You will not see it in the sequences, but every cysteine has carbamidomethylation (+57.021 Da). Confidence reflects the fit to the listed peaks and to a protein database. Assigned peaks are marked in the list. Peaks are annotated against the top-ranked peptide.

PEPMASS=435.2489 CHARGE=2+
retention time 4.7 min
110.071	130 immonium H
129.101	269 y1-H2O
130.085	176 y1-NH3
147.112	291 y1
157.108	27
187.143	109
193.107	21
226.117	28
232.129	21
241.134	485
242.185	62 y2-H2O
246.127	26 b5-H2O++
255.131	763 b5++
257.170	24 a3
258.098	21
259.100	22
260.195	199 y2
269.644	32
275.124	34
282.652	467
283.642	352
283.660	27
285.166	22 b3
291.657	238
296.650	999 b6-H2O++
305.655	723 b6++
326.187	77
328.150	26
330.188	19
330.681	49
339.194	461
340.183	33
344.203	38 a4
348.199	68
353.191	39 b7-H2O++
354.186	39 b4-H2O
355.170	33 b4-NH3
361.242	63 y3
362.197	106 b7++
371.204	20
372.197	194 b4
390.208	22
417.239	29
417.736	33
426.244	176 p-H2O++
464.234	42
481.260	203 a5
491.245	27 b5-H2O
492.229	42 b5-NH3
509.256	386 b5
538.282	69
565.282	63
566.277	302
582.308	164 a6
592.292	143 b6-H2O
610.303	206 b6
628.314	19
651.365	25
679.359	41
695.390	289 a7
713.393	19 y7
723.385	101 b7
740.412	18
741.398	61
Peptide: RGASHTLK
How sure: 98%
Other possibilities: none in contention
Mods: none
Molecular formula: C36H64N14O11
Monoisotopic mass: 868.4879 Da
Precursor error: -5.3 ppm
Intensity explained: 64%
Bonds covered: 6 of 7
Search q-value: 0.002
Neutral mass: 868.483 Da
Stretches of unproven order: G2-A3

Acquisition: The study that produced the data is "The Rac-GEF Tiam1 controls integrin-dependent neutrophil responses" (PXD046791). Origin (species): Mus musculus. Cleaved with trypsin. Instrument and fragmentation method: Orbitrap Fusion Lumos, HCD.